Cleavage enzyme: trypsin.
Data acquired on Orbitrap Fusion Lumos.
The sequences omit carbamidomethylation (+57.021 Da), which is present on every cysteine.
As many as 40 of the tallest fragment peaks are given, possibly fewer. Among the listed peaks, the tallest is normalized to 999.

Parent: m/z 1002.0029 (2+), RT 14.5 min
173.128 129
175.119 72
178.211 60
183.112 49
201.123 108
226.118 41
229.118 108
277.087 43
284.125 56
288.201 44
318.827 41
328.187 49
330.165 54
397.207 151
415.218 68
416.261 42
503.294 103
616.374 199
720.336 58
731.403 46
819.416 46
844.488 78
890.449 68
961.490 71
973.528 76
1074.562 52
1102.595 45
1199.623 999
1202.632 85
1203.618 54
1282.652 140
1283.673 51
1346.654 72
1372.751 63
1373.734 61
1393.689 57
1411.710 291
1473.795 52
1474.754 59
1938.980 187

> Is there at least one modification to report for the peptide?
Yes, it bears oxidation on M7.

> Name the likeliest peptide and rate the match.
LDVSIEM[Oxidation]PEELDISQLR
Est. probability: 99%

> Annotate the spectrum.
175.119 [y1] | 201.123 [a2] | 229.118 [b2] | 277.087 [internal EM[Oxidation]] | 288.201 [y2] | 328.187 [b3] | 330.165 [internal SIE] | 397.207 [b4-H2O] | 415.218 [b4] | 416.261 [y3] | 503.294 [y4] | 616.374 [y5] | 731.403 [y6] | 844.488 [y7] | 973.528 [y8] | 1199.623 [y10] | 1346.654 [y11] | 1411.710 [y12-CH4SO]

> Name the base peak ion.
Ion y10 is the peak at m/z 1199.623: the last 10 residues (PEELDISQLR), charge 1+.

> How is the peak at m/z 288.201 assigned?
It is y2 at m/z 288.201: the last 2 residues (LR), charge 1+.

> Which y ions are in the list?
y1, y2, y3, y4, y5, y6, y7, y8, y10 and y11.

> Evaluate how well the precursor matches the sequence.
Error -0.8 ppm vs. calculated m/z 1002.0037.